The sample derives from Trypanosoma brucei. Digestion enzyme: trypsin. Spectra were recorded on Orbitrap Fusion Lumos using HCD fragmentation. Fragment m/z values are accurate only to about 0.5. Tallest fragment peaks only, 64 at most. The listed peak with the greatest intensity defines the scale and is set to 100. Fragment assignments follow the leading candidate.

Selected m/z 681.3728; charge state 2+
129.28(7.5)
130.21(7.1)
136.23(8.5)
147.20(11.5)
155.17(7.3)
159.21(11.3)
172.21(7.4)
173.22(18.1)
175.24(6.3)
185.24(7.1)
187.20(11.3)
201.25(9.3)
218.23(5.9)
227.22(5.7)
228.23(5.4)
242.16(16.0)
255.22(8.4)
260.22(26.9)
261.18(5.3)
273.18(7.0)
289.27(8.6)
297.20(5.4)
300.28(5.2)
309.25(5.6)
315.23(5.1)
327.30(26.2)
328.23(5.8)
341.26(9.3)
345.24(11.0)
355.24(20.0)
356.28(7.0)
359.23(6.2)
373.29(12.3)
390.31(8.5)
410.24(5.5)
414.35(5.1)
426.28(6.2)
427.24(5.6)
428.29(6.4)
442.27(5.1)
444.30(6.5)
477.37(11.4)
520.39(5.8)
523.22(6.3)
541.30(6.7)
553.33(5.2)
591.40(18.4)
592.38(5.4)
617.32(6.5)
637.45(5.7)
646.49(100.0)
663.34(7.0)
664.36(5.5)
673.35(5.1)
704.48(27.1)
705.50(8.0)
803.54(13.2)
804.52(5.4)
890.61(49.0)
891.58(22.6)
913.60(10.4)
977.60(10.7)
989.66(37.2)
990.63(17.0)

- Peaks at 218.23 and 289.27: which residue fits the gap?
  The gap is 71.04, which matches alanine (A), residue mass 71.04.

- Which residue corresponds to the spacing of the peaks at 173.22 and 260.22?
  A difference of 87.00 is observed; it matches serine (S), residue mass 87.03.

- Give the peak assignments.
  147.20 y_1
218.23 y_2
289.27 y_3
390.31 y_4
477.37 y_5
591.40 y_6
704.48 y_7
803.54 y_8
890.61 y_9
989.66 y_10
173.22 b_2
260.22 b_3
373.29 b_4
129.28 y_1-H2O
201.25 y_2-NH3
155.17 b_2-H2O
242.16 b_3-H2O
355.24 b_4-H2O
541.30 b_6-H2O
345.24 a_4
444.30 a_5
592.38 y_6+i
705.50 y_7+i
804.52 y_8+i
891.58 y_9+i
990.63 y_10+i

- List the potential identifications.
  {"GDSIVSVLNSTAAK": 0.99}

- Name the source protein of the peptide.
  ODAD1 central coiled coil region domain-containing protein (Tb05.1P6.560, Q57ZQ9), residues 470 to 483.

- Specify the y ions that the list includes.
  y1, y2, y3, y4, y5, y6, y7, y8, y9 and y10.

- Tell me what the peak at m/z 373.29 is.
  The peak at m/z 373.29 is b_4: the first 4 residues (GDSI), charge 1+.